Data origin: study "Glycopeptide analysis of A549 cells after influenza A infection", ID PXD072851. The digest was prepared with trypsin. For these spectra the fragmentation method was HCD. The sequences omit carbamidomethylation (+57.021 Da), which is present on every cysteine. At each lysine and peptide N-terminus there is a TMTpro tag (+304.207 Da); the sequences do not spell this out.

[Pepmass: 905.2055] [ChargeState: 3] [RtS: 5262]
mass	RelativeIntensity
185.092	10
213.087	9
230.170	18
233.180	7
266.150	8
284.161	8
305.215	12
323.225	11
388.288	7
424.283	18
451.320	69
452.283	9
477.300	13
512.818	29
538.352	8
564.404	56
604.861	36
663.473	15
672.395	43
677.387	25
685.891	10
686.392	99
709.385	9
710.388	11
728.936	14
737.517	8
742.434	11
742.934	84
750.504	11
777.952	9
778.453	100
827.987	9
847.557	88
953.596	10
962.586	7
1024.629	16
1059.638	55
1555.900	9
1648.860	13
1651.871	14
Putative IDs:
* KSEAPSYIAVPDPSVLK 99%
Formula: C106[13C]21H208N22[15N]6O35
Calculated monoisotopic mass: 2712.5884 Da
Precursor mass error: +2.3 ppm
Matched intensity: 80%
Backbone bonds with an ion: 14 of 16
Source protein: Sex comb on midleg-like protein 2 (SCML2, Q9UQR0)
Species: Homo sapiens
Annotated peaks: 451.320 = y1, 564.404 = y2, 663.473 = y3, 750.504 = y4, 847.557 = y5, 424.283 = y5^2, 962.586 = y6, 1059.638 = y7, 737.517 = b1, 953.596 = b3, 477.300 = b3^2, 1024.629 = b4, 512.818 = b4^2, 604.861 = b6^2, 686.392 = b7^2, 742.934 = b8^2, 1555.900 = b9, 778.453 = b9^2, 827.987 = b10^2, 677.387 = b7-H2O^2, 185.092 = internal PS, 213.087 = internal PD, 266.150 = internal PSV-H2O, 284.161 = internal PSV, 305.215 = tag ion